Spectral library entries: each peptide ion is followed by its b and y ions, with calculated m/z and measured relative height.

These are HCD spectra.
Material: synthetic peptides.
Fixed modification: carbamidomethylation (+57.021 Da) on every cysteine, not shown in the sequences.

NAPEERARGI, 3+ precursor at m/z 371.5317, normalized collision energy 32
132.102	1	y1
186.087	4	b2
189.123	2	y2
286.685	7	y5²⁺
345.224	1	y3
351.206	31	y6²⁺
415.728	60	y7²⁺
464.254	100	y8²⁺
499.773	10	y9²⁺

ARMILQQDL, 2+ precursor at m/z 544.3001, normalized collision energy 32
132.102	29	y1
228.146	7	b2
247.129	30	y2
293.181	5	b5²⁺
357.210	5	b6²⁺
359.186	10	b3
375.187	9	y3
421.239	4	b7²⁺
472.270	61	b4
478.753	2	b8²⁺
503.246	2	y4
585.354	100	b5
713.413	87	b6
841.471	30	b7
956.498	37	b8

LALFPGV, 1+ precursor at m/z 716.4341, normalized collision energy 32
175.108	2	y2
185.128	22	b2
272.160	100	y3
298.213	46	b3
419.229	17	y4
445.281	4	b4

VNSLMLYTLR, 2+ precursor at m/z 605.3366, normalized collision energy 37
175.119	25	y1
214.119	39	b2
288.203	7	y2
301.151	26	b3
389.251	15	y3
414.235	2	b4
552.314	44	y4
665.398	63	y5
796.439	100	y6
909.523	30	y7
996.555	67	y8
1110.598	18	y9

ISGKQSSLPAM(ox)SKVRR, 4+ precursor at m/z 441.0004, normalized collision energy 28
175.119	3	y1
201.123	4	b2
320.852	22	y8³⁺
344.685	2	b7²⁺
396.729	2	y6²⁺
432.248	6	y7²⁺
480.774	91	y8²⁺
501.952	6	y13³⁺
520.959	19	y14³⁺
537.316	6	y9²⁺
549.970	100	y15³⁺
580.832	5	y10²⁺
601.330	2	b6
624.348	17	y11²⁺
688.362	29	b7
801.446	3	b8

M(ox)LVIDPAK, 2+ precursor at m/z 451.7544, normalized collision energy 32
147.113	19	y1
218.150	9	y2
261.127	20	b2
315.203	100	y3
360.195	23	b3
430.230	14	y4
543.314	21	y5
588.306	2	b5
642.382	29	y6
755.466	5	y7

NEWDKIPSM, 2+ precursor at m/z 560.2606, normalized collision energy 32
150.058	26	y1
237.090	25	y2
244.093	50	b2
334.143	100	y3
438.718	1	y7²⁺
447.227	9	y4
545.199	9	b4
575.322	7	y5
673.294	8	b5
690.349	18	y6
786.378	33	b6
876.428	17	y7
883.431	2	b7

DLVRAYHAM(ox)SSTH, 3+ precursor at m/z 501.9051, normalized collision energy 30
156.077	100	y1
216.098	1	y4²⁺
229.118	11	b2
257.124	11	y2
325.134	8	y6²⁺
328.187	1	b3
344.156	6	y3
393.664	10	y7²⁺
428.227	74	b7²⁺
431.188	23	y4
463.746	38	b8²⁺
484.288	4	b4
510.714	2	y9²⁺
537.263	26	b9²⁺
555.325	9	b5
578.224	18	y5
580.779	15	b10²⁺
588.764	3	y10²⁺
624.296	7	b11²⁺
638.299	11	y11²⁺
649.261	27	y6
674.819	7	b12²⁺
718.388	61	b6
786.320	2	y7
855.447	19	b7
926.484	5	b8

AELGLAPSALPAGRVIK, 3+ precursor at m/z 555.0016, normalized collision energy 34
147.113	4	y1
201.087	44	b2
260.197	2	y2
314.171	3	b3
370.742	12	y7²⁺
371.193	4	b4
427.285	2	y8²⁺
462.803	1	y9²⁺
484.277	2	b5
506.319	3	y10²⁺
554.846	56	y11²⁺
572.388	4	y5
590.364	21	y12²⁺
643.425	5	y6
646.906	3	y13²⁺
675.417	15	y14²⁺
731.959	8	y15²⁺
740.478	100	y7
853.562	12	y8
924.599	6	y9
1011.631	9	y10
1108.684	26	y11
1179.721	2	y12

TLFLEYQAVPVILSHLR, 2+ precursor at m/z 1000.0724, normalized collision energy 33
175.119	4	y1
215.139	23	b2
288.203	3	y2
362.207	29	b3
425.262	4	y3
475.292	7	b4
512.294	7	y4
604.334	8	b5
625.378	8	y5
738.462	5	y6
767.397	3	b6
837.531	1	y7
895.456	2	b7
934.583	100	y8
966.493	6	b8
1033.652	25	y9
1065.562	1	b9
1104.689	32	y10
1232.747	23	y11
1395.811	24	y12
1524.853	11	y13
1637.937	4	y14

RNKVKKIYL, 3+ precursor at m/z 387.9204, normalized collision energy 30
132.102	84	y1
249.661	27	b4²⁺
271.151	14	b2
295.165	35	y2
313.708	16	b5²⁺
377.756	53	b6²⁺
382.257	19	y6²⁺
399.246	73	b3
434.298	97	b7²⁺
498.315	25	b4
515.830	100	b8²⁺
536.344	11	y4
626.410	27	b5
664.439	31	y5
754.505	15	b6
763.508	3	y6